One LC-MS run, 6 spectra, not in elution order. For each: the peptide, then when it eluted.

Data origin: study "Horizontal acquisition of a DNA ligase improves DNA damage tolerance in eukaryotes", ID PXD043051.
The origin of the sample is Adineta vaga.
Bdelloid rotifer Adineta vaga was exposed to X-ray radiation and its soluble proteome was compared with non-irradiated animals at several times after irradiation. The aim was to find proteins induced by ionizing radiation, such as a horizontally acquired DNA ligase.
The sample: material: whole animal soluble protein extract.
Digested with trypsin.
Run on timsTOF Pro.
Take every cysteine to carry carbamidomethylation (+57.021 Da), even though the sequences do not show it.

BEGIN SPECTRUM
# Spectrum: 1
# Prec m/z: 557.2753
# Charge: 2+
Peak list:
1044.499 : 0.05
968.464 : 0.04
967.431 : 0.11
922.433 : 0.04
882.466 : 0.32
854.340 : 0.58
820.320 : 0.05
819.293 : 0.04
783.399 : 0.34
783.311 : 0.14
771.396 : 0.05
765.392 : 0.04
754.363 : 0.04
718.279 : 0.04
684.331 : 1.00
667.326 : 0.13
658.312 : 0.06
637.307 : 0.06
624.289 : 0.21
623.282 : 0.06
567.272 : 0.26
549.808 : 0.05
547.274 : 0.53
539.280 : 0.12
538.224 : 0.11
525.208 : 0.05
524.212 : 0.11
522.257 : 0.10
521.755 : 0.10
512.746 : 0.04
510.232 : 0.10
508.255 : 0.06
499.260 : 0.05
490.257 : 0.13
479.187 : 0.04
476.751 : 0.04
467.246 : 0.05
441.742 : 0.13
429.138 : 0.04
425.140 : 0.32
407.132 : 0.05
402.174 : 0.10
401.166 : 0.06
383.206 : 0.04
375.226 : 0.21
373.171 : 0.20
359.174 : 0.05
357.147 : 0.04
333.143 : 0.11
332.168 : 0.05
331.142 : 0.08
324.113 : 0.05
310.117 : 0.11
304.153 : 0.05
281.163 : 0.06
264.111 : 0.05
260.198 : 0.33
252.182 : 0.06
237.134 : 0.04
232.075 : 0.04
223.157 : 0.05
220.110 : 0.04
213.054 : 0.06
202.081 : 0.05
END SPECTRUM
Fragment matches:
m/z 232.075: b2
m/z 237.134: VH internal
m/z 260.198: y2
m/z 310.117: HGN[+0.9840] internal
m/z 331.142: b3
m/z 359.174: CVV internal
m/z 375.226: y3
m/z 401.166: GN[+0.9840]DL internal
m/z 425.140: HGN[+0.9840]D internal
m/z 441.742: y8^2
m/z 490.257: y4
m/z 512.746: y9-H2O^2
m/z 521.755: y9^2
m/z 522.257: y9^2+i
m/z 539.280: a5
m/z 547.274: y5
m/z 567.272: b5
m/z 624.289: b6
m/z 684.331: y6
m/z 765.392: y7-H2O
m/z 783.399: y7
m/z 854.340: b8
m/z 882.466: y8
m/z 967.431: b9
Potential peptides:
1. ACVVHGN[+0.9840]DLK	confident, 98%
Eluted at 12.3 min

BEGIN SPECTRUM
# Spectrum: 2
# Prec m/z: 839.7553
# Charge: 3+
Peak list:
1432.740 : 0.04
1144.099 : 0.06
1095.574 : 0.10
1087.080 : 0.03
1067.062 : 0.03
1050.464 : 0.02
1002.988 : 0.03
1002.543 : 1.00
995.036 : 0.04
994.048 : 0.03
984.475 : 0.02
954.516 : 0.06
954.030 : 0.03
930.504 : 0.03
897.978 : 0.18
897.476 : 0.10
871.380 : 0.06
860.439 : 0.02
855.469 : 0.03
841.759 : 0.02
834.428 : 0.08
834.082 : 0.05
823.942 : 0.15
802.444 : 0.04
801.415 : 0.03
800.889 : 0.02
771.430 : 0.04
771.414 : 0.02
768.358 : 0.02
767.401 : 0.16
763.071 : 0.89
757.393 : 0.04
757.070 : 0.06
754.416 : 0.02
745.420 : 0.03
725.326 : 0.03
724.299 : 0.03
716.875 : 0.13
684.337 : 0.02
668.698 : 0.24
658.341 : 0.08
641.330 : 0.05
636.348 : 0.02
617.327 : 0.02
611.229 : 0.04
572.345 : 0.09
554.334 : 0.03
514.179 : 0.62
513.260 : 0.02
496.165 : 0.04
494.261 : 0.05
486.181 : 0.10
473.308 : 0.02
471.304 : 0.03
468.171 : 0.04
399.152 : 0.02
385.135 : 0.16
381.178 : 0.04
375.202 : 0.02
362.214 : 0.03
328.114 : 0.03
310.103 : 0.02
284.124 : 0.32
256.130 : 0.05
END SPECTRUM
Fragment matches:
m/z 284.124: PGE internal
m/z 310.103: b3-H2O
m/z 328.114: b3
m/z 375.202: y3
m/z 381.178: PGEP internal
m/z 385.135: b4
m/z 399.152: DPGE internal
m/z 486.181: a5
m/z 494.261: PGEPL internal
m/z 496.165: b5-H2O
m/z 514.179: b5
m/z 572.345: PLFLT internal
m/z 611.229: b6
m/z 617.327: y5
m/z 641.330: PGEPLF internal
m/z 716.875: y12^2
m/z 745.420: y6
m/z 763.071: y20^3
m/z 767.401: y13^2
m/z 801.415: y21^3
m/z 802.444: y7
m/z 823.942: y14^2
m/z 834.082: precursor-NH3^3
m/z 871.380: b8
m/z 897.476: y15^2
m/z 897.978: y15^2+i
m/z 930.504: y8
m/z 954.030: y16^2
m/z 984.475: b9
m/z 1002.543: y17^2
m/z 1067.062: y18^2
m/z 1095.574: y19^2
m/z 1144.099: y20^2
m/z 1432.740: y12
Potential peptides:
1. DDPGEPLFLTPYLEQGKIEEAR	confident, 99%
Eluted at 80.8 min

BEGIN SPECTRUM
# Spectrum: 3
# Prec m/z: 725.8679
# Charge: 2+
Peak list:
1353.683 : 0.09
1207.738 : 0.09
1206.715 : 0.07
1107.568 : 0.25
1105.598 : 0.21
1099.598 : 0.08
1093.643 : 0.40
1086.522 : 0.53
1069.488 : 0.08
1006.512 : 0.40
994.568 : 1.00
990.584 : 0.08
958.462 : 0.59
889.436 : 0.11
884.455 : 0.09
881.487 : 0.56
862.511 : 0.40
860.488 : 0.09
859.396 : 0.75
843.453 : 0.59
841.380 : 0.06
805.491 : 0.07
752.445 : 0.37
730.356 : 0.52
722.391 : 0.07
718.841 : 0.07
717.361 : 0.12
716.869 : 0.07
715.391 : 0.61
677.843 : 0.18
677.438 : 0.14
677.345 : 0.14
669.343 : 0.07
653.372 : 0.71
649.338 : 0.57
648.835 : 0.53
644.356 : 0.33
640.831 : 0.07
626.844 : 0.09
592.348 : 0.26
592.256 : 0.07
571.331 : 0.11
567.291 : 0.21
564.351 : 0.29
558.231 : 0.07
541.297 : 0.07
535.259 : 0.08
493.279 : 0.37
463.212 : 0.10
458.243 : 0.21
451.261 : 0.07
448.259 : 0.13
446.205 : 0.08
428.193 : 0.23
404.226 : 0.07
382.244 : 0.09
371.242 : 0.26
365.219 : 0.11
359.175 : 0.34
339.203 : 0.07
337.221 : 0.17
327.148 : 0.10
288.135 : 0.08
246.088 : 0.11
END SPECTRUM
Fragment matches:
m/z 337.221: a4
m/z 339.203: PLQ internal
m/z 365.219: b4
m/z 404.226: y3
m/z 493.279: b5
m/z 564.351: a6
m/z 567.291: y4
m/z 592.348: b6
m/z 648.835: y10^2
m/z 649.338: y10^2+i
m/z 677.345: y11^2
m/z 677.843: y11^2+i
m/z 716.869: precursor-H2O^2
m/z 717.361: precursor-NH3^2
m/z 730.356: y5
m/z 841.380: y6-H2O
m/z 859.396: y6
m/z 884.455: b8
m/z 958.462: y7
m/z 1069.488: y8-NH3
m/z 1086.522: y8
m/z 1353.683: y11
Potential peptides:
1. PGPLQVEYYTQR	confident, 99%
Eluted at 68.6 min

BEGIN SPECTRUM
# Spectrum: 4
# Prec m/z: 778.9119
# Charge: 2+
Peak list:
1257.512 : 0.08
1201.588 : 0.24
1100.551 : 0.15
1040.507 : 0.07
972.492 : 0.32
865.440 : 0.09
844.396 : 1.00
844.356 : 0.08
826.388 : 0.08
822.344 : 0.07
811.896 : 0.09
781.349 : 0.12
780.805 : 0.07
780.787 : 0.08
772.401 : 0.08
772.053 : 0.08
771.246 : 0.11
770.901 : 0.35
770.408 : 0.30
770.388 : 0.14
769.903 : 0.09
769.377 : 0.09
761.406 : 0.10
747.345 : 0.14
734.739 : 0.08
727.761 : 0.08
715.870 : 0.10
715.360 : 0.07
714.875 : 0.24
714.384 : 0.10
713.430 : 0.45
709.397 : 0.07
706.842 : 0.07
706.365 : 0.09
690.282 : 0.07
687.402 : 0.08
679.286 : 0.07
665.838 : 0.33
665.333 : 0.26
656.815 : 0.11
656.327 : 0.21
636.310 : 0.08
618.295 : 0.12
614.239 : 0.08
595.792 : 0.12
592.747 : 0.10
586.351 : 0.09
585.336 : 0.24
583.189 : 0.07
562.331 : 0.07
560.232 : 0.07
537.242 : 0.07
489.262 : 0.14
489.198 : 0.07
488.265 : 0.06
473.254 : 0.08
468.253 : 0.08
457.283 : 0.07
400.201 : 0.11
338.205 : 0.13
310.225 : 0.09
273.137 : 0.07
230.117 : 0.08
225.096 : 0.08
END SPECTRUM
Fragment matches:
m/z 457.283: b4
m/z 489.262: y3
m/z 585.336: b5
m/z 618.295: y4
m/z 656.327: y10-H2O^2
m/z 656.815: y10-NH3^2
m/z 665.333: y10^2
m/z 665.838: y10^2+i
m/z 706.365: y11-NH3^2
m/z 713.430: b6
m/z 714.875: y11^2
m/z 747.345: y5
m/z 769.903: precursor-H2O^2
m/z 770.408: precursor-NH3^2
m/z 826.388: y6-H2O
m/z 844.396: y6
m/z 972.492: y7
m/z 1100.551: y8
m/z 1201.588: y9
Potential peptides:
1. KVQTQKPEEWQR	confident, 99%
Eluted at 7.9 min

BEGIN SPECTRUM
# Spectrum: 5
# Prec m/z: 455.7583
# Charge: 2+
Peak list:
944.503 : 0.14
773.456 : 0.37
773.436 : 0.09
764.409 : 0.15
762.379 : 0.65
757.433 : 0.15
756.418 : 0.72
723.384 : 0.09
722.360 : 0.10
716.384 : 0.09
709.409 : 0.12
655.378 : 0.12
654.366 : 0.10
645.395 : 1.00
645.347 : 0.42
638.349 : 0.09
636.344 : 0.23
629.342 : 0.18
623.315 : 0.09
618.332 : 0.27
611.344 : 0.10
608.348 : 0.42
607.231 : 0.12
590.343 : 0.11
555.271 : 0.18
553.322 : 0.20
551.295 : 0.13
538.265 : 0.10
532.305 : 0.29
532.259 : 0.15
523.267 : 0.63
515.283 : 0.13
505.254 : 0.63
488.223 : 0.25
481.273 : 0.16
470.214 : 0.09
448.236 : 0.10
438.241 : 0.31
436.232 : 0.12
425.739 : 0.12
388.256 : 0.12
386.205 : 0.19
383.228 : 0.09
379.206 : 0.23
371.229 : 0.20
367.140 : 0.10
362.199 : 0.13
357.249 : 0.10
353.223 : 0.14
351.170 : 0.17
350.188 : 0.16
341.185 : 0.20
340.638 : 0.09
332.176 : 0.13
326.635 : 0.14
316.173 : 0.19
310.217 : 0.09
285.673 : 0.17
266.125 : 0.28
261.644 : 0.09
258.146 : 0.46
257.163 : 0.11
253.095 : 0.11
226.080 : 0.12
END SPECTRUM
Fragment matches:
m/z 257.163: y2-H2O
m/z 258.146: y2-NH3
m/z 266.125: b2
m/z 371.229: y3-NH3
m/z 379.206: b3
m/z 386.205: QLGS internal
m/z 388.256: y3
m/z 436.232: b4
m/z 505.254: b5-H2O
m/z 515.283: y5-NH3
m/z 523.267: b5
m/z 532.305: y5
m/z 618.332: b6-H2O
m/z 636.344: b6
m/z 645.395: y6
m/z 756.418: y7-NH3
m/z 764.409: b7
m/z 773.456: y7
Potential peptides:
1. HQLGSLQK	confident, 99%
Eluted at 46.1 min

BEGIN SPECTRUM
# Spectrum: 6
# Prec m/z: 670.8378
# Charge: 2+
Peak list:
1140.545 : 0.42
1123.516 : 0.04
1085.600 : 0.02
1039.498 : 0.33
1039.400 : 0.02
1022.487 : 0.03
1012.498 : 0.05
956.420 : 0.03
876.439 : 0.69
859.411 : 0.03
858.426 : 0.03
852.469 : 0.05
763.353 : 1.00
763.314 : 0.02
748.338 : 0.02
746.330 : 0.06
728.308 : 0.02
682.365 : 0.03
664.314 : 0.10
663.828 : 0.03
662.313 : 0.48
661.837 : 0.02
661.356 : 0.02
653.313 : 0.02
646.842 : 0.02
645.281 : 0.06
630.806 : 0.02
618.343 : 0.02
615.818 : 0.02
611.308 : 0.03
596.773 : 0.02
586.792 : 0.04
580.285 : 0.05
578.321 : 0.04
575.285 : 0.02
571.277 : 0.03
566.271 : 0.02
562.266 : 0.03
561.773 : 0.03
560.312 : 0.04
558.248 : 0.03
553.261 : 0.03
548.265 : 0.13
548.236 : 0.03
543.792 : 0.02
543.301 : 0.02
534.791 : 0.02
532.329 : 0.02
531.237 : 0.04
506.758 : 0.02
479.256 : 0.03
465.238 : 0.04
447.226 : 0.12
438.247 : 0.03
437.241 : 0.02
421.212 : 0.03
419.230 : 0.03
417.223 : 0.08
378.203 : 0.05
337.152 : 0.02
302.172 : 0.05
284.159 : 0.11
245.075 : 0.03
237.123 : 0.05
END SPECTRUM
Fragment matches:
m/z 284.159: b3-H2O
m/z 302.172: b3
m/z 378.203: TYI internal
m/z 417.223: y3
m/z 437.241: a4
m/z 447.226: b4-H2O
m/z 465.238: b4
m/z 531.237: y4-NH3
m/z 548.265: y4
m/z 560.312: b5-H2O
m/z 561.773: y9-H2O^2
m/z 562.266: y9-NH3^2
m/z 578.321: b5
m/z 611.308: y10-H2O^2
m/z 645.281: y5-NH3
m/z 661.356: b6-H2O
m/z 661.837: precursor-H2O^2
m/z 662.313: y5
m/z 746.330: y6-NH3
m/z 763.353: y6
m/z 858.426: y7-H2O
m/z 859.411: y7-NH3
m/z 876.439: y7
m/z 1022.487: y8-NH3
m/z 1039.498: y8
m/z 1123.516: y9-NH3
m/z 1140.545: y9
Potential peptides:
1. TVTYITNMQNR	confident, 99%
Eluted at 31.7 min